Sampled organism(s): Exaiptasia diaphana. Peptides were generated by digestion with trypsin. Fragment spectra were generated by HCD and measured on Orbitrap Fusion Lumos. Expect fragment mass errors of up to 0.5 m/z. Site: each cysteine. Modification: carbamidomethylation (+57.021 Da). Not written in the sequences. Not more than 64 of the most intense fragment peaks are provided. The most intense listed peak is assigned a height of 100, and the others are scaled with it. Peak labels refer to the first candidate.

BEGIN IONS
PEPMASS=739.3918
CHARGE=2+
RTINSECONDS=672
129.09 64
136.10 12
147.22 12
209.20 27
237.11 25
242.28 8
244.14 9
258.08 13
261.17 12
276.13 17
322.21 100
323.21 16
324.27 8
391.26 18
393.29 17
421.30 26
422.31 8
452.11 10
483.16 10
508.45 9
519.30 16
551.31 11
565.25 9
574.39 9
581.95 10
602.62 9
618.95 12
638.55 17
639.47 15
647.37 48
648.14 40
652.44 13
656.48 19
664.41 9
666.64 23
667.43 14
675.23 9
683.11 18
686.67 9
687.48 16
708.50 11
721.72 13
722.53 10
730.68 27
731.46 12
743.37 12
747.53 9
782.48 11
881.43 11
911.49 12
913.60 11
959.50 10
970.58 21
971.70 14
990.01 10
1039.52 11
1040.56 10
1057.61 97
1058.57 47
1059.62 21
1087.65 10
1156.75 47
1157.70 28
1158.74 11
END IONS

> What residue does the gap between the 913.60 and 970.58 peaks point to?
Spacing 56.98 -> glycine (G), residue mass 57.02.

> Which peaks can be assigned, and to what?
147.22 (y1 +K); 276.13 (y2 +E); 391.26 (y3 +D); 519.30 (y4 +K); 656.48 (y5 +H); 743.37 (y6 +S); 913.60 (y8 +GL); 970.58 (y9 +G); 1057.61 (y10 +S); 1156.75 (y11 +V); 647.37 (y12 2+ +H); 683.11 (y13 2+ +A); 322.21 (b3 +LAH); 421.30 (b4 +V); 508.45 (b5 +S); 565.25 (b6 +G); 959.50 (b10); 1087.65 (b11 +K); 129.09 (y1-H2O); 393.29 (a4); 730.68 (precursor-H2O 2+); 422.31 (b4 isotope); 971.70 (y9 isotope); 1058.57 (y10 isotope); 1157.70 (y11 isotope)

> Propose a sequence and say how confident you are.
LAHVSGGLSHKDEK (prob. 99%)

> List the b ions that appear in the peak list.
b3, b4, b5, b6, b10 and b11.

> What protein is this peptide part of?
Myosin heavy chain (A0A913XA98), residues 189 to 202; it is shared, with other genes numbering 1.

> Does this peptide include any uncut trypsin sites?
n = 1; after K11.

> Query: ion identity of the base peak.
The annotation at m/z 322.21 is b3, which stands for the first 3 residues (LAH), charge 1+.